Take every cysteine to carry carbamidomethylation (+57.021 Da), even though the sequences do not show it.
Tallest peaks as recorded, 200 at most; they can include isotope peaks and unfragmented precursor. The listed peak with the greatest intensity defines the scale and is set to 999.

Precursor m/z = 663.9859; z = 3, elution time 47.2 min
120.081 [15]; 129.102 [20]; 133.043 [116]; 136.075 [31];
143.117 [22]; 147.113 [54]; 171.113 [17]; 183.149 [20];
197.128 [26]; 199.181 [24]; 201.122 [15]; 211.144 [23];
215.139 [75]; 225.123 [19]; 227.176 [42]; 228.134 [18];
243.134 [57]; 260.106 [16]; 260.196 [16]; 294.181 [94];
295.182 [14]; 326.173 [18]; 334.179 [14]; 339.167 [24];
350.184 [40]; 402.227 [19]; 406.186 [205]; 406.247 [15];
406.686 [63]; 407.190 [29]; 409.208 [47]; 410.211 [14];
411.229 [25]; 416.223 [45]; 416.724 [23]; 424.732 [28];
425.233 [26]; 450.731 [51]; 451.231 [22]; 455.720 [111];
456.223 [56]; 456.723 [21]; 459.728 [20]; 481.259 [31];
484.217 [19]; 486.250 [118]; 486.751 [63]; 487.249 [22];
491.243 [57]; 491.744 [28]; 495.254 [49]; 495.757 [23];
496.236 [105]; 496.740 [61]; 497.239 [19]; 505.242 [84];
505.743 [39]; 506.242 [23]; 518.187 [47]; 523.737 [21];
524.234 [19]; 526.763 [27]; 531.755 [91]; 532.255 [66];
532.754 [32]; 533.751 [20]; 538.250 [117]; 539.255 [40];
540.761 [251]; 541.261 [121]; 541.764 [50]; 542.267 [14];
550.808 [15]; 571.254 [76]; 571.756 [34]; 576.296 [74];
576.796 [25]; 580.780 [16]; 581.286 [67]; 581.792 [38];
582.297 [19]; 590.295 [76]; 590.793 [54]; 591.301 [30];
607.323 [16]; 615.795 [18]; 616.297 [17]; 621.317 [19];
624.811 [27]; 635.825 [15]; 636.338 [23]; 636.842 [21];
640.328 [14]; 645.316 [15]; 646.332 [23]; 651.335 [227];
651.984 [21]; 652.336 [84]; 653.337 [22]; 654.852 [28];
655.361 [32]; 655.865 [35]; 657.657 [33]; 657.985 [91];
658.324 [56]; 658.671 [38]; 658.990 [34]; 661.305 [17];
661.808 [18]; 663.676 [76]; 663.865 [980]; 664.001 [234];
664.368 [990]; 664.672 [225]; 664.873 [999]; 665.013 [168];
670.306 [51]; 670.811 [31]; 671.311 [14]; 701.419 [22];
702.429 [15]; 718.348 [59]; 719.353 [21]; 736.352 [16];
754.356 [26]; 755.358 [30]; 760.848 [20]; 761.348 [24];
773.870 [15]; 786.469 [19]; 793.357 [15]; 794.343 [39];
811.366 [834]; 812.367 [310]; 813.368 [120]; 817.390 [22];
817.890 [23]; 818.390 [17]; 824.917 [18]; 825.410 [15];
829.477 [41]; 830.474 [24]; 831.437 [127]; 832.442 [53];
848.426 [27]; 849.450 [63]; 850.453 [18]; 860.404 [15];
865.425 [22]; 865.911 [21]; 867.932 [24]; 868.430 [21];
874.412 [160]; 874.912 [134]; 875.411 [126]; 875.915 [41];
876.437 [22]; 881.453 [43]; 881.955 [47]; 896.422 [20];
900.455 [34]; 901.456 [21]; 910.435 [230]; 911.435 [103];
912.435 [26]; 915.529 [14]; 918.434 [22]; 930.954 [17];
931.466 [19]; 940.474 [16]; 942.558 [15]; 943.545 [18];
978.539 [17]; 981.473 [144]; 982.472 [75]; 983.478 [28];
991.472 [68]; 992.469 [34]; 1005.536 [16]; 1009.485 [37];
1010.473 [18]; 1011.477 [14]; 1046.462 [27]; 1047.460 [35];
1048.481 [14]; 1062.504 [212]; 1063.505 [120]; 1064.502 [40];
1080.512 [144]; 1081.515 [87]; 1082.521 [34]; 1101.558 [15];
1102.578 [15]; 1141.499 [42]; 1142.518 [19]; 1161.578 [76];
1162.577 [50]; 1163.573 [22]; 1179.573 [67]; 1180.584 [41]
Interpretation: ELNLHELCAVCLEDFK
Est. probability: 0.99
Other possibilities: none found
Mods: only the fixed ones
Theoretical neutral mass: 1988.9336 Da
Matched intensity: 55%
Bond coverage: 14 of 15
Fragment annotation: [(120.08, "imm. F"), (129.10, "y1-H2O"), (133.04, "imm. C(cam)"), (143.12, "int AV-CO"), (147.11, "y1"), (171.11, "int AV"), (215.14, "a2"), (225.12, "b2-H2O"), (228.13, "int LN"), (243.13, "b2"), (260.11, "int VC"), (294.18, "y2"), (295.18, "y2 13C"), (326.17, "y5++"), (339.17, "b3-H2O"), (406.19, "y6++"), (406.69, "y6++ 13C"), (407.19, "y6++ 13C2"), (409.21, "y3"), (410.21, "y3 13C"), (416.22, "b7-H2O++"), (416.72, "b7-H2O++ 13C"), (455.72, "y7++"), (456.22, "y7++ 13C"), (456.72, "y7++ 13C2"), (491.24, "y8++"), (491.74, "y8++ 13C"), (496.24, "b8-H2O++"), (496.74, "b8-H2O++ 13C"), (497.24, "b8-H2O++ 13C2"), (505.24, "b8++"), (505.74, "b8++ 13C"), (506.24, "b8++ 13C2"), (531.76, "b9-H2O++"), (532.26, "b9-H2O++ 13C"), (532.75, "b9-H2O++ 13C2"), (538.25, "y4"), (539.26, "y4 13C"), (540.76, "b9++"), (541.26, "b9++ 13C"), (541.76, "b9++ 13C2"), (542.27, "b9++ 13C3"), (571.25, "y9++"), (571.76, "y9++ 13C"), (581.29, "b10-H2O++"), (581.79, "b10-H2O++ 13C"), (582.30, "b10-H2O++ 13C2"), (590.30, "b10++"), (590.79, "b10++ 13C"), (607.32, "b5"), (651.34, "y5"), (652.34, "y5 13C"), (653.34, "y5 13C2"), (657.99, "precursor-H2O+++"), (658.32, "precursor-H2O+++ 13C"), (661.31, "b11-H2O++"), (661.81, "b11-H2O++ 13C"), (670.31, "b11++"), (670.81, "b11++ 13C"), (671.31, "b11++ 13C2"), (718.35, "b6-H2O"), (719.35, "b6-H2O 13C"), (760.85, "y12++"), (761.35, "y12++ 13C"), (793.36, "y6-H2O"), (794.34, "y6-NH3"), (811.37, "y6"), (812.37, "y6 13C"), (813.37, "y6 13C2"), (817.39, "y13++"), (817.89, "y13++ 13C"), (818.39, "y13++ 13C2"), (831.44, "b7-H2O"), (832.44, "b7-H2O 13C"), (849.45, "b7"), (850.45, "b7 13C"), (874.41, "y14++"), (874.91, "y14++ 13C"), (875.41, "y14++ 13C2"), (875.92, "y14++ 13C3"), (910.44, "y7"), (911.44, "y7 13C"), (912.44, "y7 13C2"), (930.95, "y15++"), (981.47, "y8"), (982.47, "y8 13C"), (983.48, "y8 13C2"), (991.47, "b8-H2O"), (992.47, "b8-H2O 13C"), (1009.49, "b8"), (1062.50, "b9-H2O"), (1063.51, "b9-H2O 13C"), (1064.50, "b9-H2O 13C2"), (1080.51, "b9"), (1081.52, "b9 13C"), (1082.52, "b9 13C2"), (1141.50, "y9"), (1161.58, "b10-H2O"), (1162.58, "b10-H2O 13C"), (1163.57, "b10-H2O 13C2"), (1179.57, "b10"), (1180.58, "b10 13C")]

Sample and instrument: The sample: run type: standard. Ions fragmented via HCD. Material: synthetic peptides.